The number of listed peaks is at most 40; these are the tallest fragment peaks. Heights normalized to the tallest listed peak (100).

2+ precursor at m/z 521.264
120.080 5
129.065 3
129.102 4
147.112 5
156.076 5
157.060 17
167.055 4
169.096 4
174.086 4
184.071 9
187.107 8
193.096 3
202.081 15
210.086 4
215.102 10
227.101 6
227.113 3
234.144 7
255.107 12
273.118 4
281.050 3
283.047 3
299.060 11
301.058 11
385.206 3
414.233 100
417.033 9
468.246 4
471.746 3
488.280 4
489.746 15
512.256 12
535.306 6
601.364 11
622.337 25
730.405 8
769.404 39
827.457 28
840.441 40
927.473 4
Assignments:
Imm-F: 120.080
y1-H2O: 129.102
y1: 147.112
a2: 174.086
b2-H2O: 184.071
b2: 202.081
y2: 234.144
b3-H2O: 255.107
b3: 273.118
y7^2: 385.206
precursor-H2O^2: 512.256
y5: 535.306
y6: 622.337
y7: 769.404
y8: 840.441
y9: 927.473
Peptide candidates:
* (cam)-GSAFSTSISK - moderate

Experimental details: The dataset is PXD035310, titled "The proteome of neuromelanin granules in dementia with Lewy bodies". Taxon: Homo sapiens. The protein sample was treated with trypsin for digestion. MS2 spectra: HCD, acquired on Orbitrap Fusion Lumos.